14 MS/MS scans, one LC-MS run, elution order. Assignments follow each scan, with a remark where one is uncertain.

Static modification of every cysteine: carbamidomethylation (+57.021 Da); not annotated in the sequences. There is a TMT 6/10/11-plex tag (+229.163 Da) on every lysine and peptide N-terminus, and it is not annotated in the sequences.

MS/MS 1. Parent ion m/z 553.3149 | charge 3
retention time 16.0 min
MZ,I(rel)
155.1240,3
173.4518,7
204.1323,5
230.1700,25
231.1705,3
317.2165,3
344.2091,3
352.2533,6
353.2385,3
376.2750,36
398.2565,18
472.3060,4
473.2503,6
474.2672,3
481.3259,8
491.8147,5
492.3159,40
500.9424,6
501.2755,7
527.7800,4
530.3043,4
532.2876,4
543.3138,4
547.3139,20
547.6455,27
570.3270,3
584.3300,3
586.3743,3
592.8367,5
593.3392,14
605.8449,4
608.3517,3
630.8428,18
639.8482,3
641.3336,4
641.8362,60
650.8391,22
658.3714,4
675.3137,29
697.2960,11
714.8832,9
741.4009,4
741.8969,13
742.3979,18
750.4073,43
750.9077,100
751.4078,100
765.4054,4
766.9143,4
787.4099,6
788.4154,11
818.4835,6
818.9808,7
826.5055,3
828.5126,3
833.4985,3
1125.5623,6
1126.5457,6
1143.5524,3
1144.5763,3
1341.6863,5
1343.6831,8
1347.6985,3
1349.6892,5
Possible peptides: {"NESDKLDK plus a sodium ion in place of a proton (+21.982 Da), site not determined": "90%"}
Labelled peaks: {"b7++": 641.8362, "y1": 376.2750, "precursor-NH3+++": 547.6455, "cleaved tag": 230.1700, "precursor-H2O+++": 547.3139, "y6++": 593.3392, "b4": 697.2960, "y4++": 481.3259, "b2": 473.2503, "a3": 532.2876, "b5++": 527.7800, "b1": 344.2091, "y3-H2O": 586.3743}

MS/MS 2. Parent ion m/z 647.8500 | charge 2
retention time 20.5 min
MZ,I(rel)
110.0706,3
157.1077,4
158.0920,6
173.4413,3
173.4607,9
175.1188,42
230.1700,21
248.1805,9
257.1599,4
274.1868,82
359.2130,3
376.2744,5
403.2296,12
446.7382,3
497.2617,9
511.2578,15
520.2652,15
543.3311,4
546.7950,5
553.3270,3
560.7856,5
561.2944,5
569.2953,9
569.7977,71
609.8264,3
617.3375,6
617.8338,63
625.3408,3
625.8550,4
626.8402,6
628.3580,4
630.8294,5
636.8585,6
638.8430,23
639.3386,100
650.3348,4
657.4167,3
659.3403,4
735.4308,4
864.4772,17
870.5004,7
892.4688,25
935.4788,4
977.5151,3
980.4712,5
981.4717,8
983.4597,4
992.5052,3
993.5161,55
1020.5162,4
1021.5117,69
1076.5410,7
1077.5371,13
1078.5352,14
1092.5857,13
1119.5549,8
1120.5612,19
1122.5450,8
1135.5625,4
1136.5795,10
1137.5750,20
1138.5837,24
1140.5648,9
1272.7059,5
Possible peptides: {"GNINIEEVR with a sodium ion in place of a proton (+21.982 Da); the site is not settled": "90%"}
Labelled peaks: {"precursor-NH3++": 639.3386, "y2": 274.1868, "b7": 1021.5117, "a7": 993.5161, "y1": 175.1188, "b6": 892.4688, "precursor-H2O++": 638.8430, "cleaved tag": 230.1700, "a6": 864.4772, "y3": 403.2296, "y1-NH3": 158.0920, "b4": 628.3580, "y2-NH3": 257.1599, "y1-H2O": 157.1077}

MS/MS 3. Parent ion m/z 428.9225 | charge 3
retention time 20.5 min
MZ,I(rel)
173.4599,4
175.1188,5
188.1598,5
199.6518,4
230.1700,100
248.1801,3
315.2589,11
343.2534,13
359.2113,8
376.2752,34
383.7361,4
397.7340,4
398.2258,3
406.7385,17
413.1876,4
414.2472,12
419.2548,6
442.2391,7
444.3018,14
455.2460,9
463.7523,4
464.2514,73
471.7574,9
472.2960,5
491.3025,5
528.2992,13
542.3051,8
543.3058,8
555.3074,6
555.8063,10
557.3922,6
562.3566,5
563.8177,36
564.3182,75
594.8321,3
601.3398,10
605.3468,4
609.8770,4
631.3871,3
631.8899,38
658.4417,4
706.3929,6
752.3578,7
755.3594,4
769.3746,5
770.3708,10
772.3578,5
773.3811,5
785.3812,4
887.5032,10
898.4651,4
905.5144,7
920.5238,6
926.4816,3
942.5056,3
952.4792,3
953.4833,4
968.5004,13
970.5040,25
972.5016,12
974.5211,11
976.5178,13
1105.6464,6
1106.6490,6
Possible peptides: not identified

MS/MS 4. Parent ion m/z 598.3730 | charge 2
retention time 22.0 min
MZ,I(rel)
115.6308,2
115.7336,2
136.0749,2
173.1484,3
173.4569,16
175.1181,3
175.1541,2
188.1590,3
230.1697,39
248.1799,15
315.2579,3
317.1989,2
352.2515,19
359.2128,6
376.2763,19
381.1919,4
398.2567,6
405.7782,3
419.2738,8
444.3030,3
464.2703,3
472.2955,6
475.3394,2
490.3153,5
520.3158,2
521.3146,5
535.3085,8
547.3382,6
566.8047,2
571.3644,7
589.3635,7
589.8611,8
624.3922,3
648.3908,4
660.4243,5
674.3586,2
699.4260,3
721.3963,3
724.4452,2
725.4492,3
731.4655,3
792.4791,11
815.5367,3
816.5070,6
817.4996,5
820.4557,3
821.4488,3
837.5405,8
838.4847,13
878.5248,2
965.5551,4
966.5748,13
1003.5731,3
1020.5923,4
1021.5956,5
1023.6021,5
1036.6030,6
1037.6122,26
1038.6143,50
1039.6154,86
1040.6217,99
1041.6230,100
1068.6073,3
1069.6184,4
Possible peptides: {"SFAIGNK as its M+1 isotope": "40%", "SFALGNK as its M+1 isotope": "40%"}
I/L variants: identical fragment masses.
Labelled peaks, assuming the first: {"cleaved tag": 230.1697, "y1": 376.2763, "b3": 535.3085, "y3": 547.3382, "y4": 660.4243, "y2": 490.3153, "b4": 648.3908, "y5": 731.4655, "b2": 464.2703, "y6": 878.5248, "b1": 317.1989}

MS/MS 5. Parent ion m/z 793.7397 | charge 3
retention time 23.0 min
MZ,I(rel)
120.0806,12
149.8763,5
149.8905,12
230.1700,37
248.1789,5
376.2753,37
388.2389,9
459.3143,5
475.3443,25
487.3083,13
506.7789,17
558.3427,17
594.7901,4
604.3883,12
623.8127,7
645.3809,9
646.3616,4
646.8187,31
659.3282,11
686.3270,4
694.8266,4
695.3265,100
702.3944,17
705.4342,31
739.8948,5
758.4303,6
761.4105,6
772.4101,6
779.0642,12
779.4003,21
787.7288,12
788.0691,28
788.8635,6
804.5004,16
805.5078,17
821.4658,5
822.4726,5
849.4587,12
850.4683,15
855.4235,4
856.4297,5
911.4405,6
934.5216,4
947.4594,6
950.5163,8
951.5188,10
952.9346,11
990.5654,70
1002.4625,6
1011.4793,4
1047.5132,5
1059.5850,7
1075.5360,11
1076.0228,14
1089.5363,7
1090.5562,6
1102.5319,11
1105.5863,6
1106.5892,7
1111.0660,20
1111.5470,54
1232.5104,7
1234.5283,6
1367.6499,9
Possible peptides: {"GTVATGFSTNSDGEVTEVK, carrying a sodium ion in place of a proton (+21.982 Da) at an undetermined site": "90%"}
Labelled peaks: {"y7": 990.5654, "y1": 376.2753, "cleaved tag": 230.1700, "y4": 705.4342, "precursor-NH3+++": 788.0691, "y2": 475.3443, "b4": 558.3427, "y5": 804.5004, "b3": 487.3083, "y3": 604.3883, "precursor-H2O+++": 787.7288, "Imm-F": 120.0806, "b2": 388.2389, "b8": 950.5163, "y15++": 911.4405, "a3": 459.3143}

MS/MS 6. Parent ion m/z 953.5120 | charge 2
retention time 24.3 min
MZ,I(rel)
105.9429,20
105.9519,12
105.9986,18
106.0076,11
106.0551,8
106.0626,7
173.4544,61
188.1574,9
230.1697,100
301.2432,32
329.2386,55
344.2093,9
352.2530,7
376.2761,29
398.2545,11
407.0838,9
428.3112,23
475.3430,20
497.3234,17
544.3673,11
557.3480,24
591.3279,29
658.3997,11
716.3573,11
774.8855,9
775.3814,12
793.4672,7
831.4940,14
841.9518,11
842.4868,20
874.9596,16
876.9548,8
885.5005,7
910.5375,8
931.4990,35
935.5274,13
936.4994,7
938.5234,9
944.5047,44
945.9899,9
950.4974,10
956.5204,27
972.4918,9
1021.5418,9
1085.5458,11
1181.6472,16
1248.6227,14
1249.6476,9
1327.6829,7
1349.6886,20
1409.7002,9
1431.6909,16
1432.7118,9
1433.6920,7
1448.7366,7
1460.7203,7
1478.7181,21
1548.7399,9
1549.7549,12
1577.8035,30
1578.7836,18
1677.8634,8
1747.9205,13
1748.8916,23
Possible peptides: {"VVETYEATSAEVK with a sodium ion in place of a proton (+21.982 Da); the site is not settled": "90%"}
Labelled peaks: {"cleaved tag": 230.1697, "b1": 329.2386, "precursor-H2O++": 944.5047, "a1": 301.2432, "y12": 1577.8035, "y1": 376.2761, "y7": 956.5204, "b3": 557.3480, "b2": 428.3112, "y11": 1478.7181, "y10": 1349.6886, "y2": 475.3430, "b11": 1431.6909, "y9": 1248.6227, "b4": 658.3997, "y8": 1085.5458, "b6": 950.4974, "y7-H2O": 938.5234, "b7": 1021.5418, "y6": 885.5005, "y11-H2O": 1460.7203}

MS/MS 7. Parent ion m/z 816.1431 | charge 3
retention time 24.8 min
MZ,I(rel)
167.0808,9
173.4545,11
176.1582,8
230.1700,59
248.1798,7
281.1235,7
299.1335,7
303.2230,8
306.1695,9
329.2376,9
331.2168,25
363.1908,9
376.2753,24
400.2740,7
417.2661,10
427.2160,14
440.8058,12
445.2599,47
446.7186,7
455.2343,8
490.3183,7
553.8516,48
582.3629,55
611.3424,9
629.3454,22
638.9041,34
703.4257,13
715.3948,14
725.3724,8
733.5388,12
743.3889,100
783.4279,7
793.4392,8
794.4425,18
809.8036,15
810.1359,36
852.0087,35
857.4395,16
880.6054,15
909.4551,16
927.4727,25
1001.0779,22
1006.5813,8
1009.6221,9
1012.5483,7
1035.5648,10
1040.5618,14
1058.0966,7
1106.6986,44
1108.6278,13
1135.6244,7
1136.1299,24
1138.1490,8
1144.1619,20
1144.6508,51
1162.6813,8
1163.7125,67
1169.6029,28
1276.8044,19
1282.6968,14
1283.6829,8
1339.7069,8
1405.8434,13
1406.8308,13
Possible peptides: {"TNPSNPSIELGPEFKK as its M+1 isotope": "90%"}
Cleavages seen: 12 of 15; Order taken from the database: P3-S4, P6-S7, P12-E13
Labelled peaks: {"b5": 743.3889, "y6": 1163.7125, "cleaved tag": 230.1700, "y6++": 582.3629, "y5++": 553.8516, "b2": 445.2599, "y5": 1106.6986, "precursor-NH3+++": 810.1359, "y11++": 852.0087, "y7++": 638.9041, "b9": 1169.6029, "b7": 927.4727, "b1": 331.2168, "y1": 376.2753, "b4": 629.3454, "y14++": 1001.0779, "y7": 1276.8044, "b7-H2O": 909.4551, "precursor-H2O+++": 809.8036, "y3": 880.6054, "a5": 715.3948, "PSIE internal": 427.2160, "b8": 1040.5618, "y8++": 703.4257, "y8": 1405.8434, "y2": 733.5388, "y3++": 440.8058, "a2": 417.2661, "b15++": 1035.5648, "b5-H2O": 725.3724, "a1": 303.2230, "b11": 1339.7069, "NPS-H2O internal": 281.1235, "NPS internal": 299.1335, "y15++": 1058.0966}

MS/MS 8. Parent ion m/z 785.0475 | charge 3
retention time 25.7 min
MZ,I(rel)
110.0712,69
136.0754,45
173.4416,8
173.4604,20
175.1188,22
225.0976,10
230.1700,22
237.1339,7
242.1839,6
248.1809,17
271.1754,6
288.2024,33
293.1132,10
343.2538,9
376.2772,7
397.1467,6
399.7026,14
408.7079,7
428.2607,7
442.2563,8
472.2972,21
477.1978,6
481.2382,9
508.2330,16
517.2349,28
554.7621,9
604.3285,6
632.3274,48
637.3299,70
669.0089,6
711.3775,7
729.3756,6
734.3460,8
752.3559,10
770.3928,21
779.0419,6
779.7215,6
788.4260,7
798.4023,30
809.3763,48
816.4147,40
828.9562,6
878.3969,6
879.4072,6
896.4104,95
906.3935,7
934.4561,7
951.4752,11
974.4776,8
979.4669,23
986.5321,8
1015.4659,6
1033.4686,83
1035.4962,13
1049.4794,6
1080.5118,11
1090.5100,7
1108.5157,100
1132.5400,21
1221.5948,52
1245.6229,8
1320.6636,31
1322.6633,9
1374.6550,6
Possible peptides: {"IECPSYELVHSGN[Deamidated]GYEIR": "99%"}
Cleavages seen: 15 of 17; Protein's organism: Arabidopsis thaliana; Order taken from the database: G14-E16
Labelled peaks: {"b7": 1108.5157, "y8": 896.4104, "y9": 1033.4686, "y5": 637.3299, "Imm-H": 110.0712, "b8": 1221.5948, "b3": 632.3274, "y7": 809.3763, "Imm-Y": 136.0754, "b5": 816.4147, "y2": 288.2024, "b9": 1320.6636, "b5-H2O": 798.4023, "y9++": 517.2349, "b6": 979.4669, "y1": 175.1188, "cleaved tag": 230.1700, "y10": 1132.5400, "b2": 472.2972, "y9-H2O++": 508.2330, "a6": 951.4752, "YE internal": 293.1132, "y6": 752.3559, "HS internal": 225.0976, "b1": 343.2538, "y11": 1245.6229, "y6-H2O": 734.3460, "b4-H2O": 711.3775, "VH internal": 237.1339, "b7-H2O": 1090.5100, "PSYE internal": 477.1978, "y9-H2O": 1015.4659, "b4": 729.3756, "y2-NH3": 271.1754, "precursor-H2O+++": 779.0419, "y12": 1374.6550, "y8-H2O isotope": 879.4072, "y8-H2O": 878.3969, "a3": 604.3285, "HSGN[Deamidated] internal": 397.1467}

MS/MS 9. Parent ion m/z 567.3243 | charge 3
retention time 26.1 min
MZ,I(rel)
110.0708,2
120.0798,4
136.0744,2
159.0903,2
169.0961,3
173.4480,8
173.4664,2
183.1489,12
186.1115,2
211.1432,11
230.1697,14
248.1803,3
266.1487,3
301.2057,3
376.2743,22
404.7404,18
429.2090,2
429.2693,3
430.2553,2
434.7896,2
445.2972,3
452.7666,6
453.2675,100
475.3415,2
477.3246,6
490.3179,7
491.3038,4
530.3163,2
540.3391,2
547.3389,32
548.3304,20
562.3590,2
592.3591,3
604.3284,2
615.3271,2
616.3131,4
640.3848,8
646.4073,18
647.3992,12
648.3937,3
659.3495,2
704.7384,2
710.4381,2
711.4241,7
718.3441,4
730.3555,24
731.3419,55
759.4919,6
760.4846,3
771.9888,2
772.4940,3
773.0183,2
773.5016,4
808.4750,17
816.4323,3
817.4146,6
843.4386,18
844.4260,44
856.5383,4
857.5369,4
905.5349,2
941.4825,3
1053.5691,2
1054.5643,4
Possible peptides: {"AQ[Deamidated]ADDLPLVGNK": "90%"}
Cleavages seen: 10 of 11; Order taken from the database: A3-D4
Labelled peaks: {"b5": 731.3419, "b6": 844.4260, "y3": 547.3389, "y1": 376.2743, "y4": 646.4073, "cleaved tag": 230.1697, "y2": 490.3179, "y5": 759.4919, "b4": 616.3131, "y6 isotope": 857.5369, "b8": 1054.5643, "y6": 856.5383, "b1": 301.2057, "b7": 941.4825, "a6": 816.4323, "b2": 430.2553, "y3-NH3": 530.3163}

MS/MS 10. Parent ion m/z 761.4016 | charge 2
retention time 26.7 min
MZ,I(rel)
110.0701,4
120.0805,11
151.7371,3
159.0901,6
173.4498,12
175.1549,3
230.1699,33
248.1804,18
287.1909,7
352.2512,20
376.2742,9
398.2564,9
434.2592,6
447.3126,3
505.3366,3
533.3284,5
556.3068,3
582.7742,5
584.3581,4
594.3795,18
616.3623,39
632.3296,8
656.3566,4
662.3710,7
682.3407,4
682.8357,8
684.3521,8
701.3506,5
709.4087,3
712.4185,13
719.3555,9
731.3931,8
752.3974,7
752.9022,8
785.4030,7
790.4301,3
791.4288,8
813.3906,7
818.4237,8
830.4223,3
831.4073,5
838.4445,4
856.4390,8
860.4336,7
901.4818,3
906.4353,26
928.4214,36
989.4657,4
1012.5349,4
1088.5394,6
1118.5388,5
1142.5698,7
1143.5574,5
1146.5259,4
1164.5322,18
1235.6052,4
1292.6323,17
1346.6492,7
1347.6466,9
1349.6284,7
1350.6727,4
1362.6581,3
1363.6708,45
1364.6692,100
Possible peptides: {"GFVEEDFAK and a sodium ion in place of a proton (+21.982 Da), position not fixed by the fragments": "90%"}
Labelled peaks: {"b6": 928.4214, "cleaved tag": 230.1699, "y3": 594.3795, "Imm-F": 120.0805, "y1": 376.2742, "precursor-H2O++ isotope": 752.9022, "y4": 731.3931, "b1": 287.1909, "y5": 860.4336, "precursor-H2O++": 752.3974, "b4": 662.3710, "b2": 434.2592, "y7": 1088.5394, "b3": 533.3284, "y6": 989.4657, "y8": 1235.6052, "b8": 1146.5259, "a3": 505.3366, "y2": 447.3126}

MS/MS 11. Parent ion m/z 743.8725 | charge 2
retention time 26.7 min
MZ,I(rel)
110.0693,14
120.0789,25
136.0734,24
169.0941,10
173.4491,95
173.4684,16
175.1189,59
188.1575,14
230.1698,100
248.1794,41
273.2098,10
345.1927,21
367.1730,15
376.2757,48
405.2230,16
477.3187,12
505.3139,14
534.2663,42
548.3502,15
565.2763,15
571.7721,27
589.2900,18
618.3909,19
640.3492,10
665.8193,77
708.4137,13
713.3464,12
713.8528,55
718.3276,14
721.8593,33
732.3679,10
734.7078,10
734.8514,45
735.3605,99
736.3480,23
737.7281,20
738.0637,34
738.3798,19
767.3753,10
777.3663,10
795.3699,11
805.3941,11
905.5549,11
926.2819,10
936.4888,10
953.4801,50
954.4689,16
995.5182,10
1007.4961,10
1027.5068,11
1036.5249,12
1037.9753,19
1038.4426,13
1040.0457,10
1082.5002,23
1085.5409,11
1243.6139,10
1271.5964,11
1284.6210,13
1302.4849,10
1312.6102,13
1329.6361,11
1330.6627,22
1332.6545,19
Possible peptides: {"DITGTVDEVMR with a sodium ion in place of a proton (+21.982 Da) (unlocalised)": "90%"}
Labelled peaks: {"cleaved tag": 230.1698, "precursor-NH3++": 735.3605, "y1": 175.1189, "b7": 953.4801, "precursor-H2O++": 734.8514, "y4": 534.2663, "b8": 1082.5002, "y3": 405.2230, "b1": 367.1730, "a10": 1284.6210, "b10": 1312.6102, "y9": 1007.4961}

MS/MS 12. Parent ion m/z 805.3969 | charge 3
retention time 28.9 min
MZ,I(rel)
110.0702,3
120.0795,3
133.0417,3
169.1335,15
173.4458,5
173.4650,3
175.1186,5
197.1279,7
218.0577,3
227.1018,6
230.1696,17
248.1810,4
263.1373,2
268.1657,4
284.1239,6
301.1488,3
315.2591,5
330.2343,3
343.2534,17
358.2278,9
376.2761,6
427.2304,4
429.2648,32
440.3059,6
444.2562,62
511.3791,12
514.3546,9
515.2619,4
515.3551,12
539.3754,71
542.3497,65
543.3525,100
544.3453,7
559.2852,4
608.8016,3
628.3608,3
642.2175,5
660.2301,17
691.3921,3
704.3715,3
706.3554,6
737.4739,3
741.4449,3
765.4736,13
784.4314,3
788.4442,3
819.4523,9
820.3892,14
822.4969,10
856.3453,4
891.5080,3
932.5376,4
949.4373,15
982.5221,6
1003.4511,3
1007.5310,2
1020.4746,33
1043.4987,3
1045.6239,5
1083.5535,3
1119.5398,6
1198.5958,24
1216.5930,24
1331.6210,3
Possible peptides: {"LPVPEGCTDPVAENFDPTAR": "99%"}
Cleavages seen: 16 of 19; Protein's organism: Arabidopsis thaliana; Order taken from the database: P4-E5, P17-A19
Labelled peaks: {"b3": 539.3754, "y4": 444.2562, "y9": 1020.4746, "y11": 1216.5930, "b9": 1198.5958, "b1": 343.2534, "PEGCTD internal": 660.2301, "cleaved tag": 230.1696, "y8": 949.4373, "PV-CO internal": 169.1335, "y7": 820.3892, "b5": 765.4736, "a3": 511.3791, "b6": 822.4969, "PV internal": 197.1279, "y6": 706.3554, "b2": 440.3059, "PEG internal": 284.1239, "b7": 982.5221, "y10": 1119.5398, "PE internal": 227.1018, "y1": 175.1186, "a1": 315.2591, "y4-NH3": 427.2304, "PVA internal": 268.1657, "y5": 559.2852, "Imm-C(cam)": 133.0417, "Imm-F": 120.0795, "y12": 1331.6210, "y11++": 608.8016, "y9-NH3": 1003.4511, "a5": 737.4739, "GC internal": 218.0577}

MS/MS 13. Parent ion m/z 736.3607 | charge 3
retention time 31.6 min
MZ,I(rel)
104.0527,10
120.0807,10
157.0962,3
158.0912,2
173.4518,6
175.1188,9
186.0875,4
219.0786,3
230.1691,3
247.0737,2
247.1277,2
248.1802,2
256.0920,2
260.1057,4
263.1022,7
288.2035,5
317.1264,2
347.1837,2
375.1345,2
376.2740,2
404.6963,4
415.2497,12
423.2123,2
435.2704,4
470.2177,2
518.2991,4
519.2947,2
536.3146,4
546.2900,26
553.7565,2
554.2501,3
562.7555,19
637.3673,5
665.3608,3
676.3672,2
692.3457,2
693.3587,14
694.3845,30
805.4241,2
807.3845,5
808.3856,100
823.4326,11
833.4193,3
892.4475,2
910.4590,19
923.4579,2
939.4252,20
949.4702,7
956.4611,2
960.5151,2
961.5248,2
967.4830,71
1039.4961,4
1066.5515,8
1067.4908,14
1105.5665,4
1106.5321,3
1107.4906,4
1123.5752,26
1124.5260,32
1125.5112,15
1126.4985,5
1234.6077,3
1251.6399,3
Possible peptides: {"GQMFDM[Oxidation]QGVGSEGTTFLR as its M+1 isotope": "90%"}
Cleavages seen: 16 of 17; Order taken from the database: G1-Q2
Labelled peaks: {"b5": 808.3856, "y9": 967.4830, "y6": 694.3845, "y11": 1123.5752, "b3": 546.2900, "y8": 910.4590, "b4": 693.3587, "b2": 415.2497, "y7": 823.4326, "Imm-M": 104.0527, "Imm-F": 120.0807, "y1": 175.1188, "y10": 1066.5515, "FD internal": 263.1022, "y9-H2O": 949.4702, "y5": 637.3673, "y2": 288.2035, "y4": 536.3146, "QG internal": 186.0875, "y3": 435.2704, "QM internal": 260.1057, "y11-H2O": 1105.5665, "a3": 518.2991, "a4": 665.3608, "cleaved tag": 230.1691, "y12-NH3": 1234.6077, "y12": 1251.6399, "GV internal": 157.0962, "y1-NH3": 158.0912, "y8-H2O": 892.4475, "y7-H2O": 805.4241, "y4-NH3": 519.2947}

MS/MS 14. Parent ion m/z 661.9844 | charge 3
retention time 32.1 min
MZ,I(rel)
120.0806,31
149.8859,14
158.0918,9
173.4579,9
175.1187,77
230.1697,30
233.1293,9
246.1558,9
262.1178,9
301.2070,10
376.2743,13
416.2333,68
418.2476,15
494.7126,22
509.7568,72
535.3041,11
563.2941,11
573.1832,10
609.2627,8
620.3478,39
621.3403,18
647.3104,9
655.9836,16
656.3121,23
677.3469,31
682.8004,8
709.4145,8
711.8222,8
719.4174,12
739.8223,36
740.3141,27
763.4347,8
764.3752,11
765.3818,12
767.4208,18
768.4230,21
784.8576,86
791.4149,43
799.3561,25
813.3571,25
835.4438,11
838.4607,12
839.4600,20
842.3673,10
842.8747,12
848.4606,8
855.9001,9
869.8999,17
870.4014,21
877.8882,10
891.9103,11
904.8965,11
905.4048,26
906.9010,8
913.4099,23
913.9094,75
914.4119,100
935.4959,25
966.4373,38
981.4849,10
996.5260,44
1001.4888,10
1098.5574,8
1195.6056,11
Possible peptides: {"ADFGGSSDGTAFNFLAR with a sodium ion in place of a proton (+21.982 Da); the site is not settled": "90%"}
Labelled peaks: {"y15++": 784.8576, "y1": 175.1187, "b2": 416.2333, "y9": 996.5260, "y5": 620.3478, "Imm-F": 120.0806, "b5": 677.3469, "cleaved tag": 230.1697, "precursor-NH3+++": 656.3121, "y6": 767.4208, "precursor-H2O+++": 655.9836, "y16++ isotope": 842.8747, "y7": 838.4607, "a3": 535.3041, "b6": 764.3752, "b3": 563.2941, "b1": 301.2070, "y16++": 842.3673, "FGG internal": 262.1178, "y2": 246.1558, "y1-NH3": 158.0918}

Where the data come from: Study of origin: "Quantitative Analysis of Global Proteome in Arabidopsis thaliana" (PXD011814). Sample species: Arabidopsis thaliana. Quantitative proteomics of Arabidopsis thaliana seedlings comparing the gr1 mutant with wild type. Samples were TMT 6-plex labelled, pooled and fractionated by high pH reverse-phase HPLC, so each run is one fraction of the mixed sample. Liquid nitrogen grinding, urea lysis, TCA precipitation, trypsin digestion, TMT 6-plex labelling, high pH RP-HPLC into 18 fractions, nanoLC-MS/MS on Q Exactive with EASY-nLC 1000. The sample: material: seedling. Protein cleavage by trypsin. How were the spectra acquired? On Q Exactive, using HCD.